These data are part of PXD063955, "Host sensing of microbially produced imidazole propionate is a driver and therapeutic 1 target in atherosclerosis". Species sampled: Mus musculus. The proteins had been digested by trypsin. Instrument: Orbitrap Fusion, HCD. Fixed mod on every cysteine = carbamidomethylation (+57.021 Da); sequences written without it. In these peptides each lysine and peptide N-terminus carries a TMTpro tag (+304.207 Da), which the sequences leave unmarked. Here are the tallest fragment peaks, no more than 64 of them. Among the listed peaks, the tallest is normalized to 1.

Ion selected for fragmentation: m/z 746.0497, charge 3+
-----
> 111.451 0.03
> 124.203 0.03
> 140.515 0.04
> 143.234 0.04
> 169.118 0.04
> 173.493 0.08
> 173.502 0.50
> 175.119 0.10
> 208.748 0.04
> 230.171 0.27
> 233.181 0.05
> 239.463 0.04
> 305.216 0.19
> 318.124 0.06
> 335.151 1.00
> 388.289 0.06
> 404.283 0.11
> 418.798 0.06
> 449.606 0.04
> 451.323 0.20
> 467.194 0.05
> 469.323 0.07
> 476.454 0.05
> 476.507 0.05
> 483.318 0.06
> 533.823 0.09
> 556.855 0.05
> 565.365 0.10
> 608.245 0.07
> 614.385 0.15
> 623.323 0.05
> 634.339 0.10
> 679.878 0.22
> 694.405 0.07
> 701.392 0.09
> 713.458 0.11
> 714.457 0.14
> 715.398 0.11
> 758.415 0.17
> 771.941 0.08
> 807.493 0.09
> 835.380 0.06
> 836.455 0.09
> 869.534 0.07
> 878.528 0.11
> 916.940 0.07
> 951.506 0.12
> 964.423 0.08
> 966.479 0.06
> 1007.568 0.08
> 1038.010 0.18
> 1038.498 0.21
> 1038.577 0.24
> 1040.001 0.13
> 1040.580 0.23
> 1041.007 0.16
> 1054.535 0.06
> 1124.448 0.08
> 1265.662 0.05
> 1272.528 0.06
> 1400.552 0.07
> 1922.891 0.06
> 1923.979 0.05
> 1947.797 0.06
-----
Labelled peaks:
175.119,y(1) +R
335.151,y(2) +C
608.245,y(5) +SAD
835.380,y(7) +NL
964.423,y(8) +E
1124.448,y(9) +C
1400.552,y(11) +EF
916.940,y(12)^2 +K
404.283,b(1) +V
418.798,b(2)^2 +K
483.318,b(3)^2 +E
556.855,b(4)^2 +F
701.392,b(6)^2 +CE
758.415,b(7)^2 +N
951.506,b(11)^2
318.124,y(2)-17
305.216,cleaved tag
Rank 1: VKEFCENLSADCR
Certainty: very high, 99%
Modifications: only the fixed ones; Monoisotopic mass: 2235.1273 Da; Mass error: -0.0 ppm; Intensity explained: 33%; Bond coverage: 10 of 12; Protein match: Serine/threonine-protein phosphatase 2A 65 kDa regulatory subunit A alpha isoform (Ppp2r1a, Q76MZ3); Residues: 306-318; Taxon: Mus musculus; Neutral mass: 2235.127 Da
Probably co-isolated: AEEKYEALENK, 3+, precursor 746.09. Ions: y(1) 451.323, y(2) 565.365, b(3) 634.339, y(3) 694.405, y(4) 807.493, y(5) 878.528, y(6) 1007.568